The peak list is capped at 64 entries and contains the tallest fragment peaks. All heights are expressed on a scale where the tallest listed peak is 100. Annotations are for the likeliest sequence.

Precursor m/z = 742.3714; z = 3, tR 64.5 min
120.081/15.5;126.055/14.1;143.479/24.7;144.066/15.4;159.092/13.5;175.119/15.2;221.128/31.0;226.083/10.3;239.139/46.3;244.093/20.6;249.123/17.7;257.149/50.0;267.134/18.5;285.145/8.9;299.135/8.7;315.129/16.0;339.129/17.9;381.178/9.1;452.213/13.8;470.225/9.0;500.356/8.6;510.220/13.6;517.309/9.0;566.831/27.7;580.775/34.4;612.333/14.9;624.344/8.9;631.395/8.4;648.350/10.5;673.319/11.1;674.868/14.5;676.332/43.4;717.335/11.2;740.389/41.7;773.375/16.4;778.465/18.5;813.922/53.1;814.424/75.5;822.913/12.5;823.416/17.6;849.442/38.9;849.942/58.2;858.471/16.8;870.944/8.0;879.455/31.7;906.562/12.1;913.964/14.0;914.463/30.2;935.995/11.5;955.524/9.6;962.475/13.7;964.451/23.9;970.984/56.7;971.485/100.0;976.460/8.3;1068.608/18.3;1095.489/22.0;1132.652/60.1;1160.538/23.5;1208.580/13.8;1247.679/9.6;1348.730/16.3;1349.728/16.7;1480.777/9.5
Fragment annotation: 175.119 (y1 +R), 500.356 (y4 +LLV), 631.395 (y5 +M), 778.465 (y6 +F), 906.562 (y7 +K), 1132.652 (y9 +PE), 566.831 (y9++), 1247.679 (y10 +D), 624.344 (y10++), 1348.730 (y11 +T), 674.868 (y11++), 740.389 (y12++ +M), 813.922 (y13++ +F), 849.442 (y14++ +A), 913.964 (y15++ +E), 970.984 (y16++ +N), 285.145 (b2 +[Acetyl]-EI), 976.460 (b16++), 962.475 (y16-NH3++), 267.134 (b2-H2O), 381.178 (b3-H2O), 510.220 (b4-H2O), 144.066 (a1), 257.149 (a2), 315.129 (int NEA), 470.225 (int DPEK), 120.081 (Imm-F), 814.424 (y13++ iso1), 849.942 (y14++ iso1), 914.463 (y15++ iso1), 971.485 (y16++ iso1), 1349.728 (y11 iso1)
Matches:
1. [Acetyl]-EINEAFMTDPEKFMLLVR - 0.40

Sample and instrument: organism=Caenorhabditis elegans. Recorded for this sample: treatment: BS3 cross-linking; dose: 0.5 mM BS3; extract: in-gel trypsin digest of cross-linked bands. The protease used was trypsin. Measurements were performed with Orbitrap Ascend as the instrument.